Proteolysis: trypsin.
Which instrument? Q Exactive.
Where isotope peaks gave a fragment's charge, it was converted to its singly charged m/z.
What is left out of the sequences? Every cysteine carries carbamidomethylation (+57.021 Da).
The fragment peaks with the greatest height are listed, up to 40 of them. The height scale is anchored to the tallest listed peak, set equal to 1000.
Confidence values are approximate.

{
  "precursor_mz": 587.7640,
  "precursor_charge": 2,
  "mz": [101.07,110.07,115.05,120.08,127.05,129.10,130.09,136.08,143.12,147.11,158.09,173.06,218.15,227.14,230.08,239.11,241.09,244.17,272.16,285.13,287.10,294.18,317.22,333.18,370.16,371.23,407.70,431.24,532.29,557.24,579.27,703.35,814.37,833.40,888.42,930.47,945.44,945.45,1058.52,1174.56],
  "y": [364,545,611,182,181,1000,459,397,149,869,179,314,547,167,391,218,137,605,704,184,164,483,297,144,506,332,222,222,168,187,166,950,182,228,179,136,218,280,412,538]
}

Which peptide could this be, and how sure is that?
GGDGGQGNTHFK
Conf.: 99%

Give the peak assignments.
101.07 is imm. Q, 110.07 is imm. H, 115.05 is b2, 120.08 is imm. F, 129.10 is y1-H2O, 130.09 is y1-NH3, 147.11 is y1, 173.06 is GD internal, 230.08 is b3, 239.11 is TH internal, 285.13 is HF internal, 287.10 is b4, 294.18 is y2, 407.70 is y7-NH3^2, 431.24 is y3, 532.29 is y4, 703.35 is y6, 814.37 is y7-NH3, 888.42 is y8, 945.45 is y9